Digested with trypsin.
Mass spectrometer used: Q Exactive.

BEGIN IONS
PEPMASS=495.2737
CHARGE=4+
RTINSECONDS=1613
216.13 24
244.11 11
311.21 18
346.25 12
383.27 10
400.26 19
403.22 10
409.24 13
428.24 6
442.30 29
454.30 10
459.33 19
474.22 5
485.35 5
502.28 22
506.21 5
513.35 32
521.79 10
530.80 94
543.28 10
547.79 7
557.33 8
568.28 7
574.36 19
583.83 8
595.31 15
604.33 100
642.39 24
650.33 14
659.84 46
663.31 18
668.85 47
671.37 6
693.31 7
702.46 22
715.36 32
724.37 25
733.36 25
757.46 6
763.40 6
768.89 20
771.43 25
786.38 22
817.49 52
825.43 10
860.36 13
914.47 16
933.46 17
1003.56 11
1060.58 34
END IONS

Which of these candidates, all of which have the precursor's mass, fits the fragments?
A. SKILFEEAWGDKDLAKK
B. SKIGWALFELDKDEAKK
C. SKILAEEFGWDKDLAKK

C; SKILAEEFGWDKDLAKK. b and y ions with a match: 11 for A, 2 for B and 19 for C.

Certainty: almost certain
Identified fragments: y10^2+ at 604.33, y9^2+ at 530.80, y7 at 817.49, y11^2+ at 668.85, y11-18^2+ at 659.84, y9 at 1060.58, b4 at 442.30, y12-18^2+ at 724.37, b7 at 771.43, y12^2+ at 733.36, b6 at 642.39, y6 at 702.46, y8^2+ at 502.28, y13^2+ at 768.89, y4 at 459.33, y5 at 574.36, b3-18 at 311.21, y7^2+ at 409.24, y3 at 346.25, internal GW at 244.11, y8 at 1003.56, y10^3+ at 403.22, y14^2+ at 825.43, y9-18^2+ at 521.79, y5-17 at 557.33, internal FGWD at 506.21